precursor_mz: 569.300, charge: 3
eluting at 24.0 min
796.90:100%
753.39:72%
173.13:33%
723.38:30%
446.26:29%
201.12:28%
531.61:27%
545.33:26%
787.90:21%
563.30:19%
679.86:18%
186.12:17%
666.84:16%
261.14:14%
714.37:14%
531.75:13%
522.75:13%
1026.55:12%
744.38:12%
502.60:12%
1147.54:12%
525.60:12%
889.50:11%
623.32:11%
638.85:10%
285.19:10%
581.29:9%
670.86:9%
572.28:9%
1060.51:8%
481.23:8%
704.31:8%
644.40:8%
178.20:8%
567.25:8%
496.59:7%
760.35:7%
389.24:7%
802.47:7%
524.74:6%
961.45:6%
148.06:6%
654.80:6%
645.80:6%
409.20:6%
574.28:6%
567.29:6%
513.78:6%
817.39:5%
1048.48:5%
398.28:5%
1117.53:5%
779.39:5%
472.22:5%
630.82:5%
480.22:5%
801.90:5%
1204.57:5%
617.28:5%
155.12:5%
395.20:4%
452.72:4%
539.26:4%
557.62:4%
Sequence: LSGGDHIHSGTVVGKLE (confidence 99%)
Chemical formula: C73H120N22O25; Intensity explained: 77%; Cleavages seen: 14 of 16; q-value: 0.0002; Protein: Ribulose bisphosphate carboxylase large chain (rbcL, P34915); Organism: Physcomitrium patens; Precursor neutral mass: 1704.878 Da
Peak annotations: 148.06: y1; 173.13: a2; 186.12: int GK; 201.12: b2; 261.14: y2; 285.19: int VGK; 389.24: y3; 395.20: int IHSG; 398.28: int VGKL; 409.20: b8^2+; 446.26: y4; 452.72: b9^2+; 472.22: b10-H2O^2+; 481.23: b10^2+; 502.60: y15^3+; 513.78: y10^2+; 522.75: b11-H2O^2+; 531.61: y16^3+; 531.75: b11^2+; 539.26: a6; 545.33: y5; 563.30: precursor-H2O^3+; 567.25: b6; 572.28: b12-H2O^2+; 581.29: b12^2+; 630.82: b13^2+; 638.85: y12^2+; 644.40: y6; 714.37: b15-H2O^2+; 723.38: b15^2+; 744.38: y15-H2O^2+; 753.39: y15^2+; 787.90: y16-H2O^2+; 796.90: y16^2+; 802.47: y8; 817.39: b8; 889.50: y9; 961.45: b10; 1026.55: y10

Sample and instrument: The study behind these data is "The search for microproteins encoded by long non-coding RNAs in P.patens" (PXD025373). This sample is of Physcomitrium patens origin. Sample details: material: gametophore; extract: endogenous peptides. Prep note: protease digestion skipped. Instrument and fragmentation method: Q Exactive HF, HCD.